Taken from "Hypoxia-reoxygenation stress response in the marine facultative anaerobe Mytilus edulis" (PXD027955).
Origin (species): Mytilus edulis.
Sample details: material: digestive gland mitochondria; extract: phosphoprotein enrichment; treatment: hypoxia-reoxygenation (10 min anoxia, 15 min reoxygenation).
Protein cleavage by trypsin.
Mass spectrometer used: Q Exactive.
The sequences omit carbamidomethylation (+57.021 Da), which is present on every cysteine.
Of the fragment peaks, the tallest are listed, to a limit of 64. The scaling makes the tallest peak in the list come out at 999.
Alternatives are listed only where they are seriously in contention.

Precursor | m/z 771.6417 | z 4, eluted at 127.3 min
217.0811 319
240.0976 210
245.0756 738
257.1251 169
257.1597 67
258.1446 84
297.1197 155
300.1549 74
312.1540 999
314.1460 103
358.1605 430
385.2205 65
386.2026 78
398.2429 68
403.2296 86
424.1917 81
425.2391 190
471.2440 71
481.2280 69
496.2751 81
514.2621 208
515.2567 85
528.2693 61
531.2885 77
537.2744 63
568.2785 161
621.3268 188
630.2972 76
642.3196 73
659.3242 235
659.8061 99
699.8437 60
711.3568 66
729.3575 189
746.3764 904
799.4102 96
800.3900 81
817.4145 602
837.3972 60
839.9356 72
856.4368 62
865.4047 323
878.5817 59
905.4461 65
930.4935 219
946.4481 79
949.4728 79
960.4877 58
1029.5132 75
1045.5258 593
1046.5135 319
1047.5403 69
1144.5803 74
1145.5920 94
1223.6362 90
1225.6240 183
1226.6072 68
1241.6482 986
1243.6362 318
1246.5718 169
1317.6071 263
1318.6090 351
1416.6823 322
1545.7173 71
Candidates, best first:
1. DELIM[+15.9949]YLSHQAVQQGIPVDLASQQQQK - high
Molecular formula: C133H215N37O45S
Calculated mass: 3082.5393 Da
Bonds covered: 15 of 26
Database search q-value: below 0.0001
Source protein: peptidylprolyl isomerase (MEDL_39664, A0A8S3T477)
Residues: 112-138
Neutral mass: 3082.538 Da
Peak labels: y3 403.23, y4 531.29, y6 746.38, y7 817.41, y8 930.49, y9 1045.53, y10 1144.58, y11 1241.65, y11²⁺ 621.33, b2 245.08, b3 358.16, b4 471.24, b10 1246.57, b11 1317.61, b12 1416.68, b15²⁺ 865.40, y2-H2O 257.16, y2-NH3 258.14, y3-H2O 385.22, y3-NH3 386.20, y4-NH3 514.26, y5-NH3 642.32, y6-NH3 729.36, y7-H2O 799.41, y7-NH3 800.39, y11-H2O 1223.64, b12-H2O²⁺ 699.84, a2 217.08, int QQ 257.13, int DLA 300.15, int PVD 312.15, int QQG 314.15, int IM[+15.9949]Y 424.19, int IPVD 425.24, int PVDLA 496.28, int LIM[+15.9949]Y 537.27, y10 isotope 1145.59, b11 isotope 1318.61